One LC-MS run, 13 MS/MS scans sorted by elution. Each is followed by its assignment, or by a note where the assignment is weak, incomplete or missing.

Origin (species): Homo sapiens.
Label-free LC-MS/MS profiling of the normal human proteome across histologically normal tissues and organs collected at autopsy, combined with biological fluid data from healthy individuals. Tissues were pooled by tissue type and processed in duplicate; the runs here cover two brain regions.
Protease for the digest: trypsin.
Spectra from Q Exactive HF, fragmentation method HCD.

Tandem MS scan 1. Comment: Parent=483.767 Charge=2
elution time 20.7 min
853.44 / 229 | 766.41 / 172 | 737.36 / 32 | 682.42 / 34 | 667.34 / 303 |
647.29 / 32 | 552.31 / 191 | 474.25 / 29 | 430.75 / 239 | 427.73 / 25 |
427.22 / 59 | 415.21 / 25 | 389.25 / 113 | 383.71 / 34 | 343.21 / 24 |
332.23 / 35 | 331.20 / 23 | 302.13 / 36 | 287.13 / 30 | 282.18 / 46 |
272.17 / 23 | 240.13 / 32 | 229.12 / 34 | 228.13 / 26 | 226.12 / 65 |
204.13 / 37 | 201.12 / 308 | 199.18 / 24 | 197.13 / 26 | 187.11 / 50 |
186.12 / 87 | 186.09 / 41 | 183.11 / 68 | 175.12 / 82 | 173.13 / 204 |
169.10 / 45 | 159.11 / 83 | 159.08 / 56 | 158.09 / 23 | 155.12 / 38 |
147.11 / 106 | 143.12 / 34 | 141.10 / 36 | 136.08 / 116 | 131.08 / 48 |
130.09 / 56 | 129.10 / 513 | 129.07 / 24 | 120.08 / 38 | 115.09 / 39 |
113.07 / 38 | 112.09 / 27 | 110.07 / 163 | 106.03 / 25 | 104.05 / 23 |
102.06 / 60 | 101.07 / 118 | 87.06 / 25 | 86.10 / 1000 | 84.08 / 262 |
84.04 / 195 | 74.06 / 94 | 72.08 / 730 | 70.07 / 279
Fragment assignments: 147.11 y1 +K | 332.23 y2 +K[Carbamidomethyl] | 389.25 y3 +G | 552.31 y4 +Y | 667.34 y5 +D | 766.41 y6 +V | 383.71 y6++ | 853.44 y7 +S | 427.22 y7++ | 201.12 b2 +LS | 415.21 b4 +VD | 129.10 y1-H2O | 130.09 y1-NH3 | 183.11 b2-H2O | 282.18 b3-H2O | 173.13 a2 | 159.11 internal SV-CO | 169.10 internal SV-H2O | 187.11 internal SV | 302.13 internal SVD | 72.08 V immonium | 84.08 K-NH3 immonium | 86.10 L/I immonium | 136.08 Y immonium
Candidates, best first: {"LSVDYGK[Carbamidomethyl]K": 0.75, "something else": 0.25}

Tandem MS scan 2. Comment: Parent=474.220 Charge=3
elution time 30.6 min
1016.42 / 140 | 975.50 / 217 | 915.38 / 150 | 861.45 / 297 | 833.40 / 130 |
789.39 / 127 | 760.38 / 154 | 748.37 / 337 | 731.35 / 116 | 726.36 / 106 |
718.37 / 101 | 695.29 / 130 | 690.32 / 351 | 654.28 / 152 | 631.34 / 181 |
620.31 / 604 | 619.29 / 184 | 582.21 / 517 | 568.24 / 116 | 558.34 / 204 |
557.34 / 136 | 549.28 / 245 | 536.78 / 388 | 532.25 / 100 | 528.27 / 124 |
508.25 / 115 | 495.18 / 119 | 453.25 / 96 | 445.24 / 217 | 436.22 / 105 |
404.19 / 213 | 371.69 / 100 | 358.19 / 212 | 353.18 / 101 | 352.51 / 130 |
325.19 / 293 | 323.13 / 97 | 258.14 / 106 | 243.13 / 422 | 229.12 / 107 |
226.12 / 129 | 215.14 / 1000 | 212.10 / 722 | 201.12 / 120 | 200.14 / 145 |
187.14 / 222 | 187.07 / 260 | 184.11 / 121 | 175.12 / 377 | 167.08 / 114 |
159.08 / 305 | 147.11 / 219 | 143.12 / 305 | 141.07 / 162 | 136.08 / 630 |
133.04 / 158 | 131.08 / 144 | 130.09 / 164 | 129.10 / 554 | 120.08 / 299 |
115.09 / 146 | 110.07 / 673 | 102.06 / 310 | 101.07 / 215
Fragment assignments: 175.12 y1 +R | 495.18 y3 +C[Carbamidomethyl]C[Carbamidomethyl] | 582.21 y4 +S | 695.29 y5 +L | 915.38 y7 +GY | 1016.42 y8 +T | 654.28 y11++ +PGH | 726.36 b7 | 568.24 y9-H2O++ | 110.07 H immonium | 133.04 C(cam) immonium | 136.08 Y immonium
Candidates, best first: {"LPGHTGYLSC[Carbamidomethyl]C[Carbamidomethyl]R": 0.95}
Modified residues: carbamidomethylation on C10 and carbamidomethylation on C11

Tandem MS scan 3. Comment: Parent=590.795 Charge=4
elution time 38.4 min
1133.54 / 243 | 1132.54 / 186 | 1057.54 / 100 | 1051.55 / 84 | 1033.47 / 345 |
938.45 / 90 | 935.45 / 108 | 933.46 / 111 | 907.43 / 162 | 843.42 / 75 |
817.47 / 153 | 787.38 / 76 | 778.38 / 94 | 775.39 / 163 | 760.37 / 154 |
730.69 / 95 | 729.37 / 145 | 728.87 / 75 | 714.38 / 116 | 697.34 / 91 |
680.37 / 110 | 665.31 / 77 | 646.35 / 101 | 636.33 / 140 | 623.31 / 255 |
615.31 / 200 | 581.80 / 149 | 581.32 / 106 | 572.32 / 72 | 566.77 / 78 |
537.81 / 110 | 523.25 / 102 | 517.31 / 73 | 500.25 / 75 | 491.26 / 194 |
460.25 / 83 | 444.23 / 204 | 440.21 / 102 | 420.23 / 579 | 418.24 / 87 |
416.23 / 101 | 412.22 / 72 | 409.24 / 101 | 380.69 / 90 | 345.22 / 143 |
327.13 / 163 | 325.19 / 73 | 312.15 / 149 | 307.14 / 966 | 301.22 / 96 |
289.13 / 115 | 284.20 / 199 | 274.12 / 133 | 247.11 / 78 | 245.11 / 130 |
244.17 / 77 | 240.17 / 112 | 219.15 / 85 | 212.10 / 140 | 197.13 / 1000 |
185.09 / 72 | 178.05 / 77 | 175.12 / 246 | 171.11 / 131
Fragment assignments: 175.12 y1 +R | 418.24 y3 +KD | 517.31 y4 +V | 646.35 y5 +E | 775.39 y6 +E | 938.45 y7 +Y | 730.69 y18+++ | 171.11 b1 +[Carbamidomethyl]-L | 244.17 a2
Candidates, best first: {"[Carbamidomethyl]-LTGIKHELQANC[Carbamidomethyl]YEEVKDR": 0.25, "LTGIKH[Carbamidomethyl]ELQANC[Carbamidomethyl]YEEVKDR": 0.05, "something else": 0.70}
The peaks do not settle the modification site.

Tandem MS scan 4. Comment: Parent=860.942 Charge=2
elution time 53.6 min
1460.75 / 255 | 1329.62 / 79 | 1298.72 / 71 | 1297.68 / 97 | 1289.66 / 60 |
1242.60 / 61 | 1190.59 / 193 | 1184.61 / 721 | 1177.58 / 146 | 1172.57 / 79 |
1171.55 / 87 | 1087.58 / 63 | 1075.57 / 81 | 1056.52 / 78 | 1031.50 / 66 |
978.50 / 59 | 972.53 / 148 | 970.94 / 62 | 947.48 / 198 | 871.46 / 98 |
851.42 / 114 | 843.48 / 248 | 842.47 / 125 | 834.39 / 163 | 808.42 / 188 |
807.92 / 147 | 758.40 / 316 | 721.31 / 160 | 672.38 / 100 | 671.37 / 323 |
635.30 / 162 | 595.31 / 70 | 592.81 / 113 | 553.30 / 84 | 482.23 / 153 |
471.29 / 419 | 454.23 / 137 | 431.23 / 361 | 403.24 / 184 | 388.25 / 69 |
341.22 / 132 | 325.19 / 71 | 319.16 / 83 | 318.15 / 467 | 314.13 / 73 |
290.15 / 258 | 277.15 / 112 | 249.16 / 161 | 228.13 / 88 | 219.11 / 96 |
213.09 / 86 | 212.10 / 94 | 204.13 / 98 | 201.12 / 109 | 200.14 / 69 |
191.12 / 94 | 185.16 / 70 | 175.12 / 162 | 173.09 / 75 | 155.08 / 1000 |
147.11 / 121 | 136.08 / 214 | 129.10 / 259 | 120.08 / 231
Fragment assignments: 175.12 y1 +R | 721.31 y6 | 834.39 y7 +L | 947.48 y8 +L | 1075.57 y9 +K | 1190.59 y10 +D | 1289.66 y11 +V | 201.12 b2 +LS | 1172.57 y10-H2O | 851.42 precursor-H2O++
Candidates, best first: {"LSETVDKLLSESNER via the M+1 peak": 0.90}
Modified residues: none
Protein: Liprin-alpha-3 (PPFIA3, O75145)

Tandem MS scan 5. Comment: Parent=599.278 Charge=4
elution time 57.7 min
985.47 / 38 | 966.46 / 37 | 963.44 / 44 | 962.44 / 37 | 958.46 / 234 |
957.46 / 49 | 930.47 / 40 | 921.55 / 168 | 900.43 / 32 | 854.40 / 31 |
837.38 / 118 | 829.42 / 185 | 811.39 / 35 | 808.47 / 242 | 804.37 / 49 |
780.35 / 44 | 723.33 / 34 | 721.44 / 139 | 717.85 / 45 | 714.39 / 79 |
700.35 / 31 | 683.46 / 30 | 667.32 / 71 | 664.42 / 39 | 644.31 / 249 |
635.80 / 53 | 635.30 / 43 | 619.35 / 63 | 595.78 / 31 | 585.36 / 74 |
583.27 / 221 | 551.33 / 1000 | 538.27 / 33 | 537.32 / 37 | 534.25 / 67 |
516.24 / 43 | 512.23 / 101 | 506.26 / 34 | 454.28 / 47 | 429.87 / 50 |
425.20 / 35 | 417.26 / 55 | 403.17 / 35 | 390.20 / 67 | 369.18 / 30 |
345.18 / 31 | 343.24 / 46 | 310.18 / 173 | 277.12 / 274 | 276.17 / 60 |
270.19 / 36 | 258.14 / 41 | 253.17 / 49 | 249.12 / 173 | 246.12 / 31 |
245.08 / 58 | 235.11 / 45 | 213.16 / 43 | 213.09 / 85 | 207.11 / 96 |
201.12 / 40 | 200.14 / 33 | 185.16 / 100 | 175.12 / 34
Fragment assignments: 310.18 y2 +YK | 425.20 y3 +D | 512.23 y4 +S | 583.27 y5 +A | 854.40 y8 +GGR[Deamidated] | 235.11 b2 +FS | 723.33 y6-NH3 | 780.35 y7-NH3 | 837.38 y8-NH3 | 403.17 b3-H2O | 207.11 a2
Candidates, best first: {"FSWGAEGQRPGFGYGGR[Deamidated]ASDYK": 0.40, "something else": 0.60}

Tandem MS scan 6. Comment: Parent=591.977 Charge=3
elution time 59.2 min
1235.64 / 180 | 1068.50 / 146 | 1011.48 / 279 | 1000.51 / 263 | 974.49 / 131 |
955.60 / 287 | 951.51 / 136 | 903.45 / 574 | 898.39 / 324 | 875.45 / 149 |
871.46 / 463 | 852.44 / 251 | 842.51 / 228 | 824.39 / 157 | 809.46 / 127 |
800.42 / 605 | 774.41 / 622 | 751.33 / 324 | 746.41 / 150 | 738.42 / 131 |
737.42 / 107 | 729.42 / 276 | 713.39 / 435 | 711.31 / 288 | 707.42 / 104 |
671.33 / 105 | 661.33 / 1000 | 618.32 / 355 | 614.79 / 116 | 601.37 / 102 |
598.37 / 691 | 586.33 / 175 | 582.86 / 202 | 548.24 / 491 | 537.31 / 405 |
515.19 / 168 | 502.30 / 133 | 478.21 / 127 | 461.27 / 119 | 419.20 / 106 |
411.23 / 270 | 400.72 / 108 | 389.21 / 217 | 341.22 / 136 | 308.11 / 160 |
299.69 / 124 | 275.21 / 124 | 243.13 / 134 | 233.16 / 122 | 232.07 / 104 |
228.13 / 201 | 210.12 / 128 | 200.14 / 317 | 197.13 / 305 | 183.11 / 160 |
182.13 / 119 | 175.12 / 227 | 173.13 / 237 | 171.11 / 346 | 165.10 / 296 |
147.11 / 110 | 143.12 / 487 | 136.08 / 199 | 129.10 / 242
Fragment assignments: 175.12 y1 +R | 661.33 y4 +YHW | 774.41 y5 +L | 871.46 y6 +P | 598.37 b5 | 299.69 b5++ | 136.08 Y immonium
Candidates, best first: {"QDKILAC[Carbamidomethyl]APLYHWR via the M+3 peak": 0.25, "something else": 0.75}

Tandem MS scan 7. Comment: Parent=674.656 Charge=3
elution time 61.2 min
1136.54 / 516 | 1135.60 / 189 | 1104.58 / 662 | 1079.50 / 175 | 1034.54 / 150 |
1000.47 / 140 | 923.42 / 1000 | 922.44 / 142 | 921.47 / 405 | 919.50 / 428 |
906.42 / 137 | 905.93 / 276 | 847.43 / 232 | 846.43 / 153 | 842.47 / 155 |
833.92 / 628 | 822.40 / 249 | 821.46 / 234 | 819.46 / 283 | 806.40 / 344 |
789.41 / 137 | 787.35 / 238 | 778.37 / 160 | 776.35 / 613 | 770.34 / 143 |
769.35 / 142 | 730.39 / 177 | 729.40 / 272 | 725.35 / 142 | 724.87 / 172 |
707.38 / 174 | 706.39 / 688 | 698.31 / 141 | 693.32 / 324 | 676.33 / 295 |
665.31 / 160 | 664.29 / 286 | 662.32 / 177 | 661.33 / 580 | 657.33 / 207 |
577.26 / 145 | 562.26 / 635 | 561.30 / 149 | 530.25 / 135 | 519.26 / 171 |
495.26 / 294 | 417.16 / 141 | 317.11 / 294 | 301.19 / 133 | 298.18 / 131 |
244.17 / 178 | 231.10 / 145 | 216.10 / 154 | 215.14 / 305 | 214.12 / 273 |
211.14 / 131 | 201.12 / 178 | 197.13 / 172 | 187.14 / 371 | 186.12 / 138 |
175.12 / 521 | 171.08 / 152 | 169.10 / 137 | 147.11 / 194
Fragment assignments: 175.12 y1 +R | 562.26 y5 | 661.33 y6 +V | 776.35 y7 +D | 923.42 y8 +F | 1079.50 y10 +GV | 1136.54 y11 +G | 216.10 b2 +[Carbamidomethyl]-GT | 787.35 b9 | 1000.47 b12 +VGG | 698.31 b8-H2O | 769.35 b9-H2O | 214.12 internal GGV
Candidates, best first: {"[Carbamidomethyl]-GTGGVDTAAVGGVFDVSNADR": 0.60, "GTGGVD[Carbamidomethyl]TAAVGGVFDVSNADR": 0.10, "something else": 0.30}
The peaks do not settle the modification site.

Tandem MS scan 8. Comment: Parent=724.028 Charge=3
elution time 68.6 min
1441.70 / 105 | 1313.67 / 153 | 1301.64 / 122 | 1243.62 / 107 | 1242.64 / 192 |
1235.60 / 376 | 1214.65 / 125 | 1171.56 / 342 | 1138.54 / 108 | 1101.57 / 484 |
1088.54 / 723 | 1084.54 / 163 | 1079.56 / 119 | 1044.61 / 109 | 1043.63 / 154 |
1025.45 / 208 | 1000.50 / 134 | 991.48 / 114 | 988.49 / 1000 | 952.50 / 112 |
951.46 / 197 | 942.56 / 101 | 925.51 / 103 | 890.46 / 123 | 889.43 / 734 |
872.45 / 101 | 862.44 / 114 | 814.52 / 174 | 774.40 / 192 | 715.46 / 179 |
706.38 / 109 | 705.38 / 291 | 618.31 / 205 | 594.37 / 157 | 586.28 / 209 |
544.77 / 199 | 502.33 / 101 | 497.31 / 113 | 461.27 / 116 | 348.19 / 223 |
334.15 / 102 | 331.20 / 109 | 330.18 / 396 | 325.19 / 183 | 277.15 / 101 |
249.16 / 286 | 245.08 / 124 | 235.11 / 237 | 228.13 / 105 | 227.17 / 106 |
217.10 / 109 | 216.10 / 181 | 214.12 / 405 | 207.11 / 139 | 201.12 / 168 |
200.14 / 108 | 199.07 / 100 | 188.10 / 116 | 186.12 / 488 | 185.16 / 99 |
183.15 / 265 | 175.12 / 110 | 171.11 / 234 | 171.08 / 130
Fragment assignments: 1079.56 y9 | 1242.64 y10 +Y | 1313.67 y11 +A | 1000.50 y17++ | 171.11 b2 +GI | 991.48 y17-H2O++
Candidates, best first: {"GIVDQ[Deamidated]SQQAYQEAFEISKK": 0.10, "GIVDQSQ[Deamidated]QAYQEAFEISKK": 0.10, "GIVDQSQQ[Deamidated]AYQEAFEISKK": 0.10, "something else": 0.70}
The peaks do not settle the modification site.

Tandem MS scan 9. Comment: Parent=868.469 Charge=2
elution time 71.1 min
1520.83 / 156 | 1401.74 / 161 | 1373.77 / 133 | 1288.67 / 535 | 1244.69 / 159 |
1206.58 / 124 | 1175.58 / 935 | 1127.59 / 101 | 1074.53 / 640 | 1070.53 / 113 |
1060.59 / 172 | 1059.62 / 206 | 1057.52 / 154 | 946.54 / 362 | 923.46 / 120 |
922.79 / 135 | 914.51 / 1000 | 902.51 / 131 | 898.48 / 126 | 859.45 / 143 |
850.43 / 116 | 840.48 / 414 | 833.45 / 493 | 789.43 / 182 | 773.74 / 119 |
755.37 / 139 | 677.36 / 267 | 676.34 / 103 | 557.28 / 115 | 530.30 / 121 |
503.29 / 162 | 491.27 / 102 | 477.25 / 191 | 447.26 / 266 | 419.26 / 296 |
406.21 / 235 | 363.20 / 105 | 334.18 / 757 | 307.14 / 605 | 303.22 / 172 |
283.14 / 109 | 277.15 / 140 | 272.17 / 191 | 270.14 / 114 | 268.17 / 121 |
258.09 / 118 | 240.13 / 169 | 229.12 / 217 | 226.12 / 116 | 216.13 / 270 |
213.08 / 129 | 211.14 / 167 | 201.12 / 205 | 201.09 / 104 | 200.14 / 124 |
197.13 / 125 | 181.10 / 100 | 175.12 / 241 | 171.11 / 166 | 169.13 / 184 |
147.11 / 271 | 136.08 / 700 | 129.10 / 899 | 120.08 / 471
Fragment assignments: 147.11 y1 +K | 307.14 y2 +C[Carbamidomethyl] | 406.21 y3 +V | 477.25 y4 +A | 677.36 y6 +SL | 833.45 y8 +GV | 946.54 y9 +L | 1059.62 y10 +I | 1244.69 y12 +NA | 216.13 b2 +SK | 363.20 b3 +F | 676.34 b7 | 789.43 b8 +I | 902.51 b9 +L | 129.10 y1-H2O | 120.08 F immonium
Candidates, best first: {"SKFGANAILGVSLAVC[Carbamidomethyl]K via the M+1 peak": 0.90}
Modified residues: carbamidomethylation on C16

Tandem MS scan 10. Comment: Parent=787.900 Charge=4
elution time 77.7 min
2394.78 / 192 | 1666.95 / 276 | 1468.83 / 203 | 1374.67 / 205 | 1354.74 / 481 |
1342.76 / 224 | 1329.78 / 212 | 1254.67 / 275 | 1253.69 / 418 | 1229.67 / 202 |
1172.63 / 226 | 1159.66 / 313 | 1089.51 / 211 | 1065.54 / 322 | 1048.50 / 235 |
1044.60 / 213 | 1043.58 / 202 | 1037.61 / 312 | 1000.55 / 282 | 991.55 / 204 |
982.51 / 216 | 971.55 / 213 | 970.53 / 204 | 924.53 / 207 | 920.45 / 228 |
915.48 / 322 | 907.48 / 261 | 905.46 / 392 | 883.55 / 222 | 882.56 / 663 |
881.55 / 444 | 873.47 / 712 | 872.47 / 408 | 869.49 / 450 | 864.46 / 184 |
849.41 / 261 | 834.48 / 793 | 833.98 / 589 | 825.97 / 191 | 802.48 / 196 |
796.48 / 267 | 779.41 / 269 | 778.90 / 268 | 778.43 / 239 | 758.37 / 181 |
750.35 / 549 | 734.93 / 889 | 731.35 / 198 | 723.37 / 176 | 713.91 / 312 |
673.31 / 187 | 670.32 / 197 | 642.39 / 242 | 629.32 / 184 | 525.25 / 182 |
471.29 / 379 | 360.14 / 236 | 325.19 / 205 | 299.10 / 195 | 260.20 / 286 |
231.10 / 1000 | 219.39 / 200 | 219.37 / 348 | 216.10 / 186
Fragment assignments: 260.20 y2 +LK | 1229.67 y10 | 1342.76 y11 +L | 1666.95 y14 +PNI | 833.98 y14++ | 869.49 y15++ +A | 971.55 y17++ +GF | 750.35 b7 | 849.41 b8 +V | 991.55 y18-NH3++ | 834.48 y14++ M+1
Candidates, best first: {"YGKDATNVGDEGGFAPNILENK[Carbamidomethyl]EGLELLK": 0.15, "YGKDATNVGDEGGFAPNILENKE[Carbamidomethyl]GLELLK": 0.05, "YGKDATNVGDEGGFAPNILENKEGLE[Carbamidomethyl]LLK": 0.05, "YGKDATNVGDEGGFAPNILE[Carbamidomethyl]NKEGLELLK": 0.05, "something else": 0.70}
The peaks do not settle the modification site.

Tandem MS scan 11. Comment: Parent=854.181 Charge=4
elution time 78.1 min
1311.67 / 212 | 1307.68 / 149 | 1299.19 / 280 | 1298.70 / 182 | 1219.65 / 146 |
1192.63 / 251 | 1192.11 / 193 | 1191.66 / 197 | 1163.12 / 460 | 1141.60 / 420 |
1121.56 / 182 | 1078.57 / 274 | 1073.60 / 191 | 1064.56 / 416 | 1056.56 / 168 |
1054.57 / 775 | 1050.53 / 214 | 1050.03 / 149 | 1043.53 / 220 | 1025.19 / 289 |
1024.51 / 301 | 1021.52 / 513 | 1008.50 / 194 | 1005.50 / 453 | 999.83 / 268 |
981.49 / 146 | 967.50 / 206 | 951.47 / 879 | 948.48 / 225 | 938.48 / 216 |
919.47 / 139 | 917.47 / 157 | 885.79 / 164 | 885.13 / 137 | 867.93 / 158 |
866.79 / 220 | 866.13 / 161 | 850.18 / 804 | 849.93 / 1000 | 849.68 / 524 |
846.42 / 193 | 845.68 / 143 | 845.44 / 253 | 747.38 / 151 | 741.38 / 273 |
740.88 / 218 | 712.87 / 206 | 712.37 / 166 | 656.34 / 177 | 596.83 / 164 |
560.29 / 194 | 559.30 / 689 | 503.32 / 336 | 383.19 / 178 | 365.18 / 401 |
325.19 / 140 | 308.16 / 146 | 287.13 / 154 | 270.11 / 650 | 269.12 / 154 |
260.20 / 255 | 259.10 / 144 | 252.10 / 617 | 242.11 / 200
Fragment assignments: 260.20 y2 +LK | 503.32 y5 +GSV | 747.38 y7 +ED | 951.47 y9 +GF | 1064.56 y10 +L | 1192.63 y11 +K | 596.83 y11++ | 1307.68 y12 +D | 867.93 y16++ | 917.47 y17++ +V | 1021.52 y19++ +HA | 1163.12 y22++ +GLI | 1219.65 y23++ +I | 1298.70 y25++ +GT | 866.13 y25+++ | 919.47 y26+++ +C[Carbamidomethyl] | 948.48 y27+++ +S | 1005.50 y29+++ +GN | 287.13 b2 +[Carbamidomethyl]-QT | 269.12 b2-H2O | 270.11 b2-NH3 | 383.19 b3-NH3 | 981.49 b19-NH3++ | 849.68 precursor-H2O++++ | 849.93 precursor-NH3++++ | 259.10 internal GNS | 850.18 precursor-NH3++++ M+1
Candidates, best first: {"[Carbamidomethyl]-QTIGNSC[Carbamidomethyl]GTIGLIHAVANNQDKLGFEDGSVLK": 0.70, "something else": 0.30}

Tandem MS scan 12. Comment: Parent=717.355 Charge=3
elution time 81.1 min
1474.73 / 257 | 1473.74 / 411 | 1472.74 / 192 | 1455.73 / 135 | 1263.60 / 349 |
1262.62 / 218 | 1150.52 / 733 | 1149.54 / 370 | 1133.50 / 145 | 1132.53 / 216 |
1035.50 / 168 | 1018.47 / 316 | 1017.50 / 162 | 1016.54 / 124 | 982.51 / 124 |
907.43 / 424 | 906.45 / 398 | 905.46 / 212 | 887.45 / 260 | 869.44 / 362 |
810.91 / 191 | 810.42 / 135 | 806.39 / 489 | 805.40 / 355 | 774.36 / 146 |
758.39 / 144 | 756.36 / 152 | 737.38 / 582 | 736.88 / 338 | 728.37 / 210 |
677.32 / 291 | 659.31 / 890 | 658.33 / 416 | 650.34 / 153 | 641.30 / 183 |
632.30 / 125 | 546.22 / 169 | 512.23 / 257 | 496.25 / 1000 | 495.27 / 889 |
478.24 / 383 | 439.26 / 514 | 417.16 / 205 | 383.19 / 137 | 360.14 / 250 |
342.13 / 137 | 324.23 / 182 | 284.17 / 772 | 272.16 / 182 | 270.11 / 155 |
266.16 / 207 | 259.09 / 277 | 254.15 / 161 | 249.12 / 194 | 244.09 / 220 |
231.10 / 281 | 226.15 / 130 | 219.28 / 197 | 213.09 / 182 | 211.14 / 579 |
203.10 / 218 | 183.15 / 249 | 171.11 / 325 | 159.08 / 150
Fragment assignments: 284.17 y2 +HK | 496.25 y4 +PN[Deamidated] | 659.31 y5 +Y | 806.39 y6 +F | 907.43 y7 +T | 1035.50 y8 +Q | 1150.52 y9 +D | 1263.60 y10 +I | 632.30 y10++ | 1473.74 y12 +PL | 737.38 y12++ | 810.91 y13++ +F | 171.11 b2 +LG | 272.16 b3 +T | 677.32 b6 +EEF | 774.36 b7 +P | 887.45 b8 +L | 266.16 y2-H2O | 478.24 y4-H2O | 1017.50 y8-H2O | 1018.47 y8-NH3 | 1132.53 y9-H2O | 1133.50 y9-NH3 | 1455.73 y12-H2O | 728.37 y12-H2O++ | 254.15 b3-H2O | 383.19 b4-H2O | 512.23 b5-H2O | 756.36 b7-H2O | 869.44 b8-H2O | 982.51 b9-H2O | 1474.73 b13-NH3 | 159.08 internal GT | 183.15 internal PL-CO | 203.10 internal TE-CO | 211.14 internal PL | 213.09 internal PN[Deamidated] | 231.10 internal TE | 244.09 internal DQ | 249.12 internal TF | 259.09 internal EE | 324.23 internal PLI | 342.13 internal TEE-H2O | 360.14 internal TEE | 417.16 internal GTEE | 439.26 internal PLID
Candidates, best first: {"LGTEEFPLIDQTFYPN[Deamidated]HK": 0.65, "LGTEEFPLIDQ[Deamidated]TFYPNHK": 0.25}
The peaks do not settle the modification site.
Protein: Synapsin-1 (SYN1, P17600)

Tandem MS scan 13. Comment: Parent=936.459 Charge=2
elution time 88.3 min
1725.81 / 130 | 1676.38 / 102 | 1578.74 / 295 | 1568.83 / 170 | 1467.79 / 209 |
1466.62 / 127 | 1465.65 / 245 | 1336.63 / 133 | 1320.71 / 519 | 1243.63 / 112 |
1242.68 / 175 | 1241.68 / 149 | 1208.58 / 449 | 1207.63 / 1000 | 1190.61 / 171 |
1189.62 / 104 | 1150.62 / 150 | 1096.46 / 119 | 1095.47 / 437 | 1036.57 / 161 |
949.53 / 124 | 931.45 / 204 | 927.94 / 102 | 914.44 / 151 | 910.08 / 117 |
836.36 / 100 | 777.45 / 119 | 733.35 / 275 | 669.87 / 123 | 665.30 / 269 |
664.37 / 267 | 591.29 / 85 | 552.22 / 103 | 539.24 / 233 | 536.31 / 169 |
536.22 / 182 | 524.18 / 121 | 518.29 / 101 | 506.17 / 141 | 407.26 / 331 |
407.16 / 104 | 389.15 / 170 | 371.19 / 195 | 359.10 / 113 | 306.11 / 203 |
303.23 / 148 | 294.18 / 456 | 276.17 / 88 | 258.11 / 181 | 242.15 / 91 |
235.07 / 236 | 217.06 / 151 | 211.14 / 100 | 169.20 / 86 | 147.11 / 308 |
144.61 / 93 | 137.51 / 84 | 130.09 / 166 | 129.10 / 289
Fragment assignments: 147.11 y1 +K | 294.18 y2 +F | 407.26 y3 +L | 536.31 y4 +E | 664.37 y5 +Q | 777.45 y6 +I | 949.53 y8 +TA | 1036.57 y9 +S | 1150.62 y10 +N | 1207.63 y11 +G | 1320.71 y12 +I | 1467.79 y13 +F | 1568.83 y14 +T | 235.07 b2 +M[Oxidation]S | 552.22 b5 +S[Dehydrated]TF | 665.30 b6 +I | 836.36 b8 +GN | 1095.47 b11 +STA | 1208.58 b12 +I | 1336.63 b13 +Q | 1465.65 b14 +E | 1578.74 b15 +L | 1725.81 b16 +F | 129.10 y1-H2O | 130.09 y1-NH3 | 276.17 y2-H2O | 1189.62 y11-H2O | 1190.61 y11-NH3 | 217.06 b2-H2O | 927.94 precursor-NH3++ | 242.15 internal IQ | 258.11 internal QE | 371.19 internal IQE
Candidates, best first: {"M[Oxidation]SS[Dehydrated]TFIGNSTAIQELFK": 0.70, "M[Oxidation]S[Dehydrated]STFIGNSTAIQELFK": 0.10, "M[Oxidation]SST[Dehydrated]FIGNSTAIQELFK": 0.10}
The peaks do not settle the modification site.
Protein: Tubulin beta-3 chain (TUBB3, Q13509)